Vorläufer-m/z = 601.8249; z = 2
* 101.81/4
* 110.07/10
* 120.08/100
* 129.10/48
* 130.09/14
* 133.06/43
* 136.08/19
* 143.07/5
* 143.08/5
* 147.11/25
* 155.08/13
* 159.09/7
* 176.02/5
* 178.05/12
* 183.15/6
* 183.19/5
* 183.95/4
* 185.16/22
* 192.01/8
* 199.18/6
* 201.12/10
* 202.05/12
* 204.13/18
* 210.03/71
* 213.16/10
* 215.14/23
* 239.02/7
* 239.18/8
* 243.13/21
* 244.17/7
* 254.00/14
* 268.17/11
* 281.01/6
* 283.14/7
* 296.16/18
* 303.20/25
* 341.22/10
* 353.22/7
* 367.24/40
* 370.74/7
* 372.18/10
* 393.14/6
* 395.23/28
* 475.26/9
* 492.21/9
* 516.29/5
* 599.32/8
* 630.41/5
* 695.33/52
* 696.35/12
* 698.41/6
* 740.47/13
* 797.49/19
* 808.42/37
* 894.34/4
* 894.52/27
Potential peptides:
- (pyro)-QALVIGYGDVGK (firm)
Modified residues: cyclisation to pyroglutamate on the N-terminus; Calculated mass: 1201.6343 Da; Explained intensity: 39%; Cleavages seen: 7 of 11; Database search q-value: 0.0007; Measured neutral mass: 1201.635 Da
Annotation:
* 101.81/4 [none]
* 110.07/10 [none]
* 120.08/100 [none]
* 129.10/48 [y1-H2O]
* 130.09/14 [y1-NH3]
* 133.06/43 [none]
* 136.08/19 [immonium Y]
* 143.07/5 [none]
* 143.08/5 [none]
* 147.11/25 [y1]
* 155.08/13 [a2]
* 159.09/7 [none]
* 176.02/5 [none]
* 178.05/12 [none]
* 183.15/6 [none]
* 183.19/5 [none]
* 183.95/4 [none]
* 185.16/22 [none]
* 192.01/8 [none]
* 199.18/6 [none]
* 201.12/10 [none]
* 202.05/12 [none]
* 204.13/18 [y2]
* 210.03/71 [none]
* 213.16/10 [none]
* 215.14/23 [none]
* 239.02/7 [none]
* 239.18/8 [none]
* 243.13/21 [none]
* 244.17/7 [none]
* 254.00/14 [none]
* 268.17/11 [a3]
* 281.01/6 [none]
* 283.14/7 [none]
* 296.16/18 [b3]
* 303.20/25 [y3]
* 341.22/10 [none]
* 353.22/7 [none]
* 367.24/40 [a4]
* 370.74/7 [none]
* 372.18/10 [none]
* 393.14/6 [internal GYGD]
* 395.23/28 [b4]
* 475.26/9 [y5]
* 492.21/9 [none]
* 516.29/5 [none]
* 599.32/8 [none]
* 630.41/5 [none]
* 695.33/52 [y7]
* 696.35/12 [none]
* 698.41/6 [none]
* 740.47/13 [none]
* 797.49/19 [none]
* 808.42/37 [y8]
* 894.34/4 [none]
* 894.52/27 [none]

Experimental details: Protease for the digest: trypsin. Which instrument? Orbitrap Fusion. The peak lists were processed by MaxQuant, which moves fragments of known charge to their 1+ m/z.